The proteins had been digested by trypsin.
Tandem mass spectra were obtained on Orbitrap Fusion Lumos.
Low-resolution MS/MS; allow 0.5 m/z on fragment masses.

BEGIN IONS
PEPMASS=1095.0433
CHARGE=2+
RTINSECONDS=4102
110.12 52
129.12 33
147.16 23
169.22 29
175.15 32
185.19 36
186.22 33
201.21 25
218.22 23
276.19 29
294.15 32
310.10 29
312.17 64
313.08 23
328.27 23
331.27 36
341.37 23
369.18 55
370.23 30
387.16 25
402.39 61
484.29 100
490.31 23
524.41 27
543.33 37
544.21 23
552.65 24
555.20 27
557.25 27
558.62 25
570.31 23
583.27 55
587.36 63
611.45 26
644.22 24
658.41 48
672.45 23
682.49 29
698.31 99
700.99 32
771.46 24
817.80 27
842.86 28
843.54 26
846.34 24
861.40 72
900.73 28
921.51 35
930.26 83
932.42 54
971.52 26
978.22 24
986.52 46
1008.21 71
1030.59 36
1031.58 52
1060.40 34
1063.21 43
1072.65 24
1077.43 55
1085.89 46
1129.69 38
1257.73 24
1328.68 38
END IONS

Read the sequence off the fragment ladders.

The neutral mass is 2188.072 Da for the 2+ precursor at m/z 1095.0433.

y-ion series, C-terminus onward, starting at 19.018 (water plus a proton):
y1 147.16: +128.14 = K/Q
y2 218.22: +71.06 = A
y3 331.27: +113.05 = L/I
y4 402.39: +71.12 = A
y5 587.36: +184.97 = K(+57.02)
y6 658.41: +71.05 = A
y7 771.46: +113.05 = L/I
y8 900.73: +129.27 = E
y9 971.52: +70.79 = A
y11 1129.69: +158.17 = perhaps A + S, or G + T (order unknown)
y12 1257.73: +128.04 = K/Q
y13 1328.68: +70.95 = A
From the final y ion to the whole peptide (MH+): 860.40 = residues left unassigned

b-ion ladder, read starting at the N-terminus, from a single proton (1.007):
b2 175.15: +174.14 = tentatively S + S
b3 312.17: +137.02 = H
b4 369.18: +57.01 = G
b5 484.29: +115.11 = D
b6 583.27: +98.98 = V
b7 698.31: +115.04 = D
b8 861.40: +163.09 = Y
b9 932.42: +71.02 = A
b10 1060.40: +127.98 = K/Q

Reading, N- to C-terminus: <gap 174.14>HGDVDYA(K/Q)<gap 158.17>AELAK(+57.02)ALA(K/Q) (unresolved stretches are given as masses). Mass does not tell L from I, so L stands for either.

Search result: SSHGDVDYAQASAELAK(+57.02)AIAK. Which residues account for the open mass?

SS weighs 174.064, for the gap of 174.14.
AS weighs 158.069, for the gap of 158.17.
Calculated mass 2188.076 Da; observed 2188.072 Da.

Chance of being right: 90%
Annotated peaks:
mz,ion
110.12,imm H
129.12,y_1-H2O
147.16,y_1
175.15,b_2
201.21,y_2-NH3
218.22,y_2
294.15,b_3-H2O
312.17,b_3
331.27,y_3
369.18,b_4
402.39,y_4
484.29,b_5
555.20,a_6
570.31,y_5-NH3
583.27,b_6
587.36,y_5
658.41,y_6
698.31,b_7
771.46,y_7
861.40,b_8
900.73,y_8
932.42,b_9
971.52,y_9
986.52,b_19++
1008.21,y_19++
1060.40,b_10
1085.89,p-H2O++
1129.69,y_11
1257.73,y_12
1328.68,y_13